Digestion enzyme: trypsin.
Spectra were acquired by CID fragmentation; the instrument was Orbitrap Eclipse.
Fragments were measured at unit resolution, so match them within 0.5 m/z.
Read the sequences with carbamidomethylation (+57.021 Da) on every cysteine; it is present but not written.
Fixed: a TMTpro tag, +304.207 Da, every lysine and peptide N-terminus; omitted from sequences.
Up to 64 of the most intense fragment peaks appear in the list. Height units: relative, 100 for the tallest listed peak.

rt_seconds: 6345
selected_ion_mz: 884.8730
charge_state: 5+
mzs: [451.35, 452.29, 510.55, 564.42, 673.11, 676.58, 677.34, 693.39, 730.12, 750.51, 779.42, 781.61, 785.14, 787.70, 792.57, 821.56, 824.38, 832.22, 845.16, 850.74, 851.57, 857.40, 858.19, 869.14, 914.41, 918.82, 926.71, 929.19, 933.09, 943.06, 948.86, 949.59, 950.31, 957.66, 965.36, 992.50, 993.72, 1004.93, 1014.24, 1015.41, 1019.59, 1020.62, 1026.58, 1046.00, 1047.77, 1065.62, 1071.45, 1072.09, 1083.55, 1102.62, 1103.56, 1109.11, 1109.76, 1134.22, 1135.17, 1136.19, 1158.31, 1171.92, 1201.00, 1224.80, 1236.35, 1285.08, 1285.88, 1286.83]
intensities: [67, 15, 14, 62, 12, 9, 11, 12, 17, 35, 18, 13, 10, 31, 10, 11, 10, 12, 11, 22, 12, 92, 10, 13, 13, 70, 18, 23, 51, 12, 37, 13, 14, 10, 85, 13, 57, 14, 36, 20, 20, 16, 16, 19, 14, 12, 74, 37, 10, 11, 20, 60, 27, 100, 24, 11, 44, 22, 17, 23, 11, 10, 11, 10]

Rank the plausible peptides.
M(+15.99)LVVLLQANRDPDAGIDEAQVEQDAQALFQAGELK
Estimated probability: 0.99

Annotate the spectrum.
451.35: y1; 564.42: y2; 693.39: y3; 730.12: b10^2; 750.51: y4; 787.70: b11^2; 821.56: y5; 926.71: y14^2; 929.19: b14^2; 949.59: y6; 957.66: b15^2; 1014.24: b16^2; 1071.45: b17^2; 1171.92: b19^2

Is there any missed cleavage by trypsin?
The number of missed sites is 1: after R10.

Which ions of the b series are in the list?
b10, b11, b14, b15, b16, b17 and b19.

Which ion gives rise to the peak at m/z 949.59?
The ion observed at m/z 949.59 is y6. It represents the last 6 residues (QAGELK), charge 1+.

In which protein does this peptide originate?
Annexin A5 (ANXA5, P08758), residues 152 to 186.